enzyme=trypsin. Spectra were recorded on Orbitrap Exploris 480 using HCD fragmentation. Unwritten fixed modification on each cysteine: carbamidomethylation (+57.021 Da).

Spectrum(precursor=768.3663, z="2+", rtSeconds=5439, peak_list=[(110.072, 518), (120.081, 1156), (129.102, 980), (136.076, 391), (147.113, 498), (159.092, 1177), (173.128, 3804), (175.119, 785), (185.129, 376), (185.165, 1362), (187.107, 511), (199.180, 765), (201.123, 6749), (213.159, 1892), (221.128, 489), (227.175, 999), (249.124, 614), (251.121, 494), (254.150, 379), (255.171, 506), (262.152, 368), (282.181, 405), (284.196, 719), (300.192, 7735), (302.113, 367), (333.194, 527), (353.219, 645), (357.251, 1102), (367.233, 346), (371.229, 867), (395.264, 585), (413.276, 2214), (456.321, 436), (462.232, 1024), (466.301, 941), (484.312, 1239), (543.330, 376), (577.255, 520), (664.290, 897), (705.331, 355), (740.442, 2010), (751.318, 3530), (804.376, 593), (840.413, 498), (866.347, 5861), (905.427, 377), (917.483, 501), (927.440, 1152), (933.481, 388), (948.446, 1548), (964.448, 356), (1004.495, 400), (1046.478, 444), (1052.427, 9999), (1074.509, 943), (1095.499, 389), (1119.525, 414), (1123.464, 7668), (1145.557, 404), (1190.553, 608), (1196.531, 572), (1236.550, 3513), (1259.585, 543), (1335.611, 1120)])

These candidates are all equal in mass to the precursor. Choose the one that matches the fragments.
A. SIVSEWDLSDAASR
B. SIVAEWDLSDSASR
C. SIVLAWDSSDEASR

SIVLAWDSSDEASR, option C.

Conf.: 99%
Peak annotations:
y9 1052.427
b3 300.192
y10 1123.464
b2 201.123
y8 866.347
a2 173.128
y7 751.318
y11 1236.550
b4 413.276
int. IV 213.159
int. IV-CO 185.165
b5 484.312
imm(W) 159.092
y12 1335.611
y4 462.232
b10 1074.509
b5-H2O 466.301
y6 664.290
y1 175.119
int. VLA 284.196
b4-H2O 395.264
y5 577.255
a5 456.321
b3-H2O 282.181
int. LA 185.129
y2 262.152
int. WD 302.113